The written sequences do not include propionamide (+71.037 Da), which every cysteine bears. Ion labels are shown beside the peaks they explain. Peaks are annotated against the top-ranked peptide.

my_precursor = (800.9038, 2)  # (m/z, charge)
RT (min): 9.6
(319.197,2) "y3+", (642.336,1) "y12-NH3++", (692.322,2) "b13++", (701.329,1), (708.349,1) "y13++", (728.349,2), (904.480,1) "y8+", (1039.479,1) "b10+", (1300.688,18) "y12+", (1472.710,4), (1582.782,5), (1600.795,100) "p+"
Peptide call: GQDPLADRGEKDTAK (confidence 90%)
Formula: C65H109N21O26; Monoisotopic mass: 1599.7853 Da; Share of listed intensity explained: 91%; Bonds covered: 6 of 14; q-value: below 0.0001; From protein: Major vault protein (MVP, Q14764); Organism: Homo sapiens

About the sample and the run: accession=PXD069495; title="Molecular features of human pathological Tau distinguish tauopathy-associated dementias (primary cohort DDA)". The analysed material came from Homo sapiens. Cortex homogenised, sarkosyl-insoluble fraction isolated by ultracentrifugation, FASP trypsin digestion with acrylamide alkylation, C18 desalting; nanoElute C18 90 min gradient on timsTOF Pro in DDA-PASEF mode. Conditions of this sample: material: cerebral cortex; clinical group: Alzheimer disease; extract: sarkosyl-insoluble fraction. Proteolysis: trypsin. Mass spectrometer used: timsTOF Pro.